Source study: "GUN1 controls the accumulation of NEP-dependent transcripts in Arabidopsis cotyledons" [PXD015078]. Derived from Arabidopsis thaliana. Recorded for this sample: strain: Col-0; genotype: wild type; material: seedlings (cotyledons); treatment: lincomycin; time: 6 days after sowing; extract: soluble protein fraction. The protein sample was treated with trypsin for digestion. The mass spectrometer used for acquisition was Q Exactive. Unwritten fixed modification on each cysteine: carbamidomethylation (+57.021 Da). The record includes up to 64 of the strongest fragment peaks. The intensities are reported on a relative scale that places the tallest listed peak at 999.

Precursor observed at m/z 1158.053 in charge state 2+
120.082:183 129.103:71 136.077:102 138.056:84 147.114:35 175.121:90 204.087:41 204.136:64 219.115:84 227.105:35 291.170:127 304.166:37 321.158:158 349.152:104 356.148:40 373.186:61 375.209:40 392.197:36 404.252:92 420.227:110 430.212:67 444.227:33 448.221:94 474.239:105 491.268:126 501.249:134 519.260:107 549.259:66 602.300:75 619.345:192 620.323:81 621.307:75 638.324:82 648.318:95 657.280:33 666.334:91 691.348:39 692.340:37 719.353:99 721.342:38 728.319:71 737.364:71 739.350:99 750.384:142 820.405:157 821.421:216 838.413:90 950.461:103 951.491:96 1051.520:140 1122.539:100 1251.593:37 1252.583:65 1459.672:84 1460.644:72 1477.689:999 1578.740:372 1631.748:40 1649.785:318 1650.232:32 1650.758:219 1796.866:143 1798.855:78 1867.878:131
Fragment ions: 147.11 (y1), 204.14 (y2), 291.17 (y3), 404.25 (y4), 619.35 (y6), 750.38 (y7), 821.42 (y8), 950.46 (y9), 1051.52 (y10), 1122.54 (y11), 1251.59 (y12), 1477.69 (y14), 739.35 (y14 2+), 1578.74 (y15), 1649.79 (y16), 1796.87 (y17), 1867.88 (y18), 349.15 (b4), 448.22 (b5), 519.26 (b6), 666.33 (b7), 737.36 (b8), 838.41 (b9), 129.10 (y1-H2O), 1459.67 (y14-H2O), 1460.64 (y14-NH3), 1631.75 (y16-H2O), 430.21 (b5-H2O), 501.25 (b6-H2O), 648.32 (b7-H2O), 719.35 (b8-H2O), 820.41 (b9-H2O), 321.16 (a4), 420.23 (a5), 219.12 (AF internal), 227.11 (PE internal), 304.17 (GFV internal), 356.15 (PEE internal), 657.28 (PEEATE internal), 120.08 (imm. F)
What it could be:
* GSGFVAFATPEEATEAMSQLSGK | 99%
PTMs: none
Molecular formula: C100H155N25O36S
Backbone bonds with an ion: 17 of 22
Protein: Polyadenylate-binding protein 2 (PAB2, P42731)
Protein's organism: Arabidopsis thaliana
Neutral mass: 2314.091 Da